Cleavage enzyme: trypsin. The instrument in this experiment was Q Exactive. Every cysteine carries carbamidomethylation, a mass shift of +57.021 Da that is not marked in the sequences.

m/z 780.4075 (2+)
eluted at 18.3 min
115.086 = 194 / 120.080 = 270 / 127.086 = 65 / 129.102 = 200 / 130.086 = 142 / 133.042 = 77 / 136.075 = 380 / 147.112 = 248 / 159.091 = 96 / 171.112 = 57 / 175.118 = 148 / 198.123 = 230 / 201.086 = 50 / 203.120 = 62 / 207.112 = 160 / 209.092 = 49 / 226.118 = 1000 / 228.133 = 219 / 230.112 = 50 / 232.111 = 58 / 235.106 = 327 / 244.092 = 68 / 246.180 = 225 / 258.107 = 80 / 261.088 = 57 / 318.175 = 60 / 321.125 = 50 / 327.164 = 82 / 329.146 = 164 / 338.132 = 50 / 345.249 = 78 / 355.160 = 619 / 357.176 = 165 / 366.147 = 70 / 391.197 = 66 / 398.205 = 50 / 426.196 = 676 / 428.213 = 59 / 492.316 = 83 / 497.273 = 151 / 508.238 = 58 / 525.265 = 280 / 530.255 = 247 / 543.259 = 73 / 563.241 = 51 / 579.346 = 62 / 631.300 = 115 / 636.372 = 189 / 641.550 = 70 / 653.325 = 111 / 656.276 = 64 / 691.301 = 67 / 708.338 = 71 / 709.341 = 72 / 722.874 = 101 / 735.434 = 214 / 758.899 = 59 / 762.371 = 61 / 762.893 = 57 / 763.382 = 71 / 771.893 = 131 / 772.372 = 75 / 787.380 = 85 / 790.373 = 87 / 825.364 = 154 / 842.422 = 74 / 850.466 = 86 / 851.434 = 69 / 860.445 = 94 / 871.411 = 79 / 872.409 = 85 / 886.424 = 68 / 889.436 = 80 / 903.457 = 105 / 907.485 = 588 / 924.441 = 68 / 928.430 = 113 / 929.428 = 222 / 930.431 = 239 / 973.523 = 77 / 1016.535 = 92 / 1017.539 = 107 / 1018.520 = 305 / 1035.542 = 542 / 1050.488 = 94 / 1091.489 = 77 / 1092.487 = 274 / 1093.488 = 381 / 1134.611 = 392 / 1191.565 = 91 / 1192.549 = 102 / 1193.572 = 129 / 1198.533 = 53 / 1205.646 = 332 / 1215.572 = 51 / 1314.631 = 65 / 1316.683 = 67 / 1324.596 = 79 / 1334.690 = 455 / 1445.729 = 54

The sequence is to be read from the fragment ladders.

With a charge of 2+, the precursor at m/z 780.4075 amounts to 1558.800 Da as a neutral molecule.

Series: y; read from: C-terminus; start: water plus a proton (19.018):
y1 147.112: +128.094 = K
y2 246.180: +99.068 = V
y3 345.249: +99.069 = V
y4 492.316: +147.067 = F
y5 579.346: +87.030 = S
y6 636.372: +57.026 = G
y7 735.434: +99.062 = V
y8 850.466: +115.032 = D
y9 907.485: +57.019 = G
y10 1035.542: +128.057 = Q
y11 1134.611: +99.069 = V
y12 1205.646: +71.035 = A
y13 1334.690: +129.044 = E
From the last y ion up to MH+: 225.12 = a gap (could be P + Q, in either order)

From the N-terminus, the b series, with one proton (1.007) as its origin:
b2 226.118: +225.111 = a gap (could be P + Q, in either order)
b3 355.160: +129.042 = E
b4 426.196: +71.036 = A
b5 525.265: +99.069 = V
b6 653.325: +128.060 = Q
b8 825.364: +172.039 = a gap (could be D + G, in either order)
b9 924.441: +99.077 = V
b 1314.631: +390.190 = a stretch of undetermined residues
Last b ion to MH+ minus water: 227.17 = a gap (could be K + V, in either order)

Together the steps give <225.111>EAVQGDVGSFVVK, with each open stretch written as its mass.

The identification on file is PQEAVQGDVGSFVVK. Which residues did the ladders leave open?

225.111 = PQ (calculated 225.111)
Whole peptide: calculated 1558.799 Da, measured 1558.800.

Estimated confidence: confident, 99%
What each peak is:
226.118  b(2)
426.196  b(4)
355.160  b(3)
907.485  y(9)
1035.542  y(10)
1334.690  y(13)
1134.611  y(11)
1205.646  y(12)
235.106  internal-SF
1018.520  y(10)-NH3
525.265  b(5)
120.080  imm F
147.112  y(1)
198.123  a(2)
246.180  y(2)
228.133  internal-VQ
735.434  y(7)
129.102  y(1)-H2O
636.372  y(6)
329.146  internal-QEA
207.112  internal-SF-CO
825.364  b(8)
497.273  a(5)
130.086  y(1)-NH3
771.893  prec-NH3²⁺
653.325  b(6)
1017.539  y(10)-H2O
722.874  y(14)-H2O²⁺
1050.488  b(11)-H2O
850.466  y(8)
492.316  y(4)
327.164  a(3)
258.107  internal-QE
345.249  y(3)
924.441  b(9)
1316.683  y(13)-H2O
391.197  internal-VGSF
1314.631  b(13)
579.346  y(5)
428.213  internal-QEAV
508.238  b(5)-NH3
171.112  internal-AV
1445.729  y(14)-NH3
1198.533  b(12)-NH3
338.132  b(3)-NH3
201.086  internal-EA
230.112  internal-QE-CO
398.205  a(4)
209.092  b(2)-NH3